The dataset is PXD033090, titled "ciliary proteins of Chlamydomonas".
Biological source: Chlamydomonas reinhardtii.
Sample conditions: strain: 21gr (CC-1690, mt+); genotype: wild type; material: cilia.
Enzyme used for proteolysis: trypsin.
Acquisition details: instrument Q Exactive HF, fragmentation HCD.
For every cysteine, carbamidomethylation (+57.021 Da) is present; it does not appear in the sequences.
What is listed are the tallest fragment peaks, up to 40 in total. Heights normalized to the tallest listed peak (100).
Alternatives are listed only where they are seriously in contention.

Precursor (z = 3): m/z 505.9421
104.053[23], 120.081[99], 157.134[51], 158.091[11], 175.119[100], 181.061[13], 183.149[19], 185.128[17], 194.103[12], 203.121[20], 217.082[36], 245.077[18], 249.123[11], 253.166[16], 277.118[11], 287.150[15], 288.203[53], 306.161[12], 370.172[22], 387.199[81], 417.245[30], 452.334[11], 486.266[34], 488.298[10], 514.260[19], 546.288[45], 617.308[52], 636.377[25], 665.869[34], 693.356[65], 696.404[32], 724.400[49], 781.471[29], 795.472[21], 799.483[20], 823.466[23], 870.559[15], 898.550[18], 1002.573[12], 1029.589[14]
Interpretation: DELRPIVFEEIR
ID confidence: probable, 90%
Not ruled out: none close
Error: -3.2 ppm
Backbone bonds with an ion: 9 of 11
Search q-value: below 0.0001
Precursor neutral mass: 1514.804 Da
Fragment matches: 175.12 -> y1 | 120.08 -> imm. F | 693.36 -> y5 | 288.20 -> y2 | 724.40 -> b6 | 546.29 -> y4 | 217.08 -> a2 | 696.40 -> a6 | 417.25 -> y3 | 636.38 -> y10^2 | 823.47 -> b7 | 795.47 -> a7 | 514.26 -> b4 | 245.08 -> b2 | 306.16 -> b5^2 | 249.12 -> b4-17^2 | 277.12 -> int FE | 158.09 -> y1-17
Apparently also in the isolation window: ALFRPITVMVPDR/3 at m/z 505.62, with 185.13 -> b2 | 387.20 -> y3 | 486.27 -> y4 | 488.30 -> b4 | 617.31 -> y5 | 799.48 -> b7 | 898.55 -> b8 | 1029.59 -> b9